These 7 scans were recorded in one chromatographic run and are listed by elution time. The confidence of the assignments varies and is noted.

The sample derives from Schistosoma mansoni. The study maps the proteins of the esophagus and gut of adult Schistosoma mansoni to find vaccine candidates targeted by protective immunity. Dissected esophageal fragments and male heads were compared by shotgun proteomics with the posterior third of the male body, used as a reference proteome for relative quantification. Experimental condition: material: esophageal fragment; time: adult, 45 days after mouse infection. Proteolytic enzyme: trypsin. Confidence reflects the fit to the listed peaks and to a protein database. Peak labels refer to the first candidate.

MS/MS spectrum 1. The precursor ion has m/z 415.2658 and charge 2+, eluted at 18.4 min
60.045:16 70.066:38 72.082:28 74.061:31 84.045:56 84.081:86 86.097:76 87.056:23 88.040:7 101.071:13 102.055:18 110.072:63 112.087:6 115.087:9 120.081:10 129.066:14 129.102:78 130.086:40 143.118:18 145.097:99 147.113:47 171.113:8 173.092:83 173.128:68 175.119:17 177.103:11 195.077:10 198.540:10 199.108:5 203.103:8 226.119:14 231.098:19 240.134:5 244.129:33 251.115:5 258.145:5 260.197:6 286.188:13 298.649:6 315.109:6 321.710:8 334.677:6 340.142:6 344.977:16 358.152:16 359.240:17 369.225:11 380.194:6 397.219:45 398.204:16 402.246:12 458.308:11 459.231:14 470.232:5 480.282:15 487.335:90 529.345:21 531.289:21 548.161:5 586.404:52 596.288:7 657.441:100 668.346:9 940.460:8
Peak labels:
147.113,y1
487.335,y4
586.404,y5
657.441,y6
173.092,b2
244.129,b3
129.102,y1-18
130.086,y1-17
286.188,y2-17
226.119,b3-18
74.061,a1
145.097,a2
143.118,internal AV-28
171.113,internal AV
72.082,imm. V
84.081,imm. K-17
86.097,imm. L/I
112.087,imm. R-17
Shortlist:
1. TAAVALRK 99%

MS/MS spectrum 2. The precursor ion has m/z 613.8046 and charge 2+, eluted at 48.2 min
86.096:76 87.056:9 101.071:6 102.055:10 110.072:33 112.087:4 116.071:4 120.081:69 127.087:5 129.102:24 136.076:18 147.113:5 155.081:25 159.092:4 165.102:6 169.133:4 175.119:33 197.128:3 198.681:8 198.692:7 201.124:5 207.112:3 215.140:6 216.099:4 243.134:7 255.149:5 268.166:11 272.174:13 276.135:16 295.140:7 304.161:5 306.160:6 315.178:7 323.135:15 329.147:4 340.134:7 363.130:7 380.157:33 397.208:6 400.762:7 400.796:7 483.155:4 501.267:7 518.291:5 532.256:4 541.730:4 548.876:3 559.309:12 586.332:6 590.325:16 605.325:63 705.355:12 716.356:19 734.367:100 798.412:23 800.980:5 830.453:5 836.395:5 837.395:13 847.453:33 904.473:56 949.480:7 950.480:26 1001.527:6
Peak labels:
175.119,y1
304.161,y2
518.291,y4
605.325,y5
734.367,y6
847.453,y7
904.473,y8
1001.527,y9
501.267,y9^2
323.135,b3
380.157,b4
716.356,y6-18
363.130,b4-17
295.140,a3
127.087,internal PG-28
155.081,internal PG
197.128,internal TL-18
215.140,internal TL
243.134,internal LE
268.166,internal PGL
397.208,internal PGLE
86.096,imm. L/I
87.056,imm. N
101.071,imm. Q
102.055,imm. E
112.087,imm. R-17
Shortlist:
1. [-17.0265]-QNPGLESTLER 99%

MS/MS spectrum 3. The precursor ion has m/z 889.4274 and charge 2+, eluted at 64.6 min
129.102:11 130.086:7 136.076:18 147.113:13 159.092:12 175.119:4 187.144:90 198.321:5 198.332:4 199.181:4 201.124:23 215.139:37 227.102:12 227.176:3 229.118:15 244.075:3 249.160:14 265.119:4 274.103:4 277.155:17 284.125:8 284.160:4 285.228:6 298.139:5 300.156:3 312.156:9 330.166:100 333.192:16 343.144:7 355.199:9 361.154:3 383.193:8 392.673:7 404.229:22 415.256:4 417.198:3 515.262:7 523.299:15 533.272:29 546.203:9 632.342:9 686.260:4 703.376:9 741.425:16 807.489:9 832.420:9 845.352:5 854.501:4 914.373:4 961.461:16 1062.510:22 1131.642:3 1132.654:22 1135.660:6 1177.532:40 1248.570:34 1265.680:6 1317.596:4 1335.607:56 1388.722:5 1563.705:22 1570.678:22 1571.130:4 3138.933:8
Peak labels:
147.113,y1
333.192,y2
404.229,y3
533.272,y4
632.342,y5
703.376,y6
832.420,y7
961.461,y8
1062.510,y9
1177.532,y10
1248.570,y11
1335.607,y12
1563.705,y14
215.139,b2
330.166,b3
129.102,y1-18
130.086,y1-17
515.262,y4-18
1317.596,y12-18
312.156,b3-18
187.144,a2
201.124,internal LS
229.118,internal LD
274.103,internal SAD
300.156,internal EAV
159.092,imm. W
Shortlist:
1. TLDLSADTEEAVEAWK 99%

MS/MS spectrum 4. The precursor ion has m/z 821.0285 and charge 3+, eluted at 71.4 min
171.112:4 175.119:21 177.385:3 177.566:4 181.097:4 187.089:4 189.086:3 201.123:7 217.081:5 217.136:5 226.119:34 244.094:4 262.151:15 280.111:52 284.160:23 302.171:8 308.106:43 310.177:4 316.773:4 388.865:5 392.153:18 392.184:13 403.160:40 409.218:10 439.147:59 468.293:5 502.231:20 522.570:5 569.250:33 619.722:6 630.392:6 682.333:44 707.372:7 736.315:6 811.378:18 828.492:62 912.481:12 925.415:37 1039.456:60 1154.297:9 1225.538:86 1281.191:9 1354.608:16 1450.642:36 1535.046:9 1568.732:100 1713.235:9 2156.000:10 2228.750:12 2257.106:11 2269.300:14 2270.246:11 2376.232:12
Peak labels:
175.119,y1
262.151,y2
409.218,y3
569.250,y4
682.333,y5
811.378,y6
925.415,y7
1039.456,y8
1225.538,y9
1450.642,y11
308.106,b2
439.147,b3
280.111,a2
171.112,internal LG
189.086,internal DT-28
217.081,internal DT
226.119,internal PQ
244.094,internal NE
Shortlist:
1. C[+57.0215]FMLGSVDTPQWNNELC[+57.0215]FSR 99%

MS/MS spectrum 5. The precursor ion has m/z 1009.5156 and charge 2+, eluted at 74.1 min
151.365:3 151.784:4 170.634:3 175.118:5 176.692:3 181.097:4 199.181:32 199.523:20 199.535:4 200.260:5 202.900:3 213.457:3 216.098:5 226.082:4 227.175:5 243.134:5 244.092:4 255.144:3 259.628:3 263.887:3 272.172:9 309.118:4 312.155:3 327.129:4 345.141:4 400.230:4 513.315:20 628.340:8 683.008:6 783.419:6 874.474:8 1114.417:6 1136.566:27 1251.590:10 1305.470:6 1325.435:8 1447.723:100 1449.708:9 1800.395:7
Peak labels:
175.118,y1
272.172,y2
400.230,y3
513.315,y4
628.340,y5
874.474,y7
1136.566,y9
1251.590,y10
1447.723,y12
227.175,b2
255.144,y2-17
199.181,a2
216.098,internal NT
226.082,internal EN-18
243.134,internal IE
244.092,internal EN
312.155,internal PVD
327.129,internal ENT-18
345.141,internal ENT
Shortlist:
1. LIENTPVDDFFVDIQPR 99%

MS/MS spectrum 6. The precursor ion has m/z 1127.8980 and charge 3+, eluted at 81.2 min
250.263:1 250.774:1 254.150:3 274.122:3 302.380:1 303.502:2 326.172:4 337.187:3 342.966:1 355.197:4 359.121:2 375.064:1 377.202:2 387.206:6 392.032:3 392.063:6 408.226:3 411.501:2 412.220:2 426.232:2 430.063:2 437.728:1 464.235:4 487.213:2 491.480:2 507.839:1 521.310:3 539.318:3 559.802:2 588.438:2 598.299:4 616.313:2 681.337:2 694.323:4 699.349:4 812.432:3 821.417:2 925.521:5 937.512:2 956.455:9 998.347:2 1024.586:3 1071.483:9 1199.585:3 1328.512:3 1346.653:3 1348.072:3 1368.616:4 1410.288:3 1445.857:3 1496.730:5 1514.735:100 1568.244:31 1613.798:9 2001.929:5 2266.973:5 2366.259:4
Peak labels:
377.202,y3
464.235,y4
694.323,y6
956.455,y8
1071.483,y9
1199.585,y10
1346.653,y11
1514.735,y13
1613.798,y14
2001.929,y18
326.172,b3
1496.730,y13-18
254.150,internal PVG
274.122,internal LC[+57.0215]
355.197,internal PVGT
359.121,internal QDD
387.206,internal LC[+57.0215]I
426.232,internal PVGTA
539.318,internal PVGTAL
Shortlist:
1. DIPVGTALC[+57.0215]IIVQDDSAVPAFKDYVTESTEK 90%

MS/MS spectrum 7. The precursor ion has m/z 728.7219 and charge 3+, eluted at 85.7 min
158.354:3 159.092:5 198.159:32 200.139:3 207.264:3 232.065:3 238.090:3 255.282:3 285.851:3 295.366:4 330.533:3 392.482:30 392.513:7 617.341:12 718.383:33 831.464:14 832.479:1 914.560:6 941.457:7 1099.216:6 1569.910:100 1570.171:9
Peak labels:
617.341,y6
718.383,y7
831.464,y8
941.457,b9
Shortlist:
1. TNDPITADLIEGLITGSNLAR 60%